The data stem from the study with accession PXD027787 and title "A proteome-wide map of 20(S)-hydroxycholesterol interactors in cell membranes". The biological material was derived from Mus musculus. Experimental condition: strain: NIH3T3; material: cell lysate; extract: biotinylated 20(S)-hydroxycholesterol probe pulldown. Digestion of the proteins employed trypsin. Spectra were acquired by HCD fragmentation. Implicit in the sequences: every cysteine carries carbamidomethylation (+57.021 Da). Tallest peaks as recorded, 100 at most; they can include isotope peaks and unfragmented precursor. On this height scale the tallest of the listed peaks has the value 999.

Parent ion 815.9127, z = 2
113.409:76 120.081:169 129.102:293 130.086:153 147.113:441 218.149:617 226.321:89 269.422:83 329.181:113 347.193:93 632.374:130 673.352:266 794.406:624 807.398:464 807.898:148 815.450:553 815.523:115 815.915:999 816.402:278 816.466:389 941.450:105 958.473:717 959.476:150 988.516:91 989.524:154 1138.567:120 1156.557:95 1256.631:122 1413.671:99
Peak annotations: 147.113 is y1 +K, 218.149 is y2 +A, 347.193 is y3 +E, 673.352 is y6 +PTQ, 1256.631 is y11, 958.473 is b8, 1413.671 is b12, 129.102 is y1-H2O, 130.086 is y1-NH3, 329.181 is y3-H2O, 941.450 is b8-NH3, 1138.567 is b10-H2O, 807.398 is precursor-NH3++, 815.915 is precursor++, 120.081 is immonium F, 807.898 is precursor-NH3++ 13C, 959.476 is b8 13C
Call: [Carbamyl]-AFLDRPSQPTQEAK (40%); else none of these (60%)
Measured neutral mass: 1629.811 Da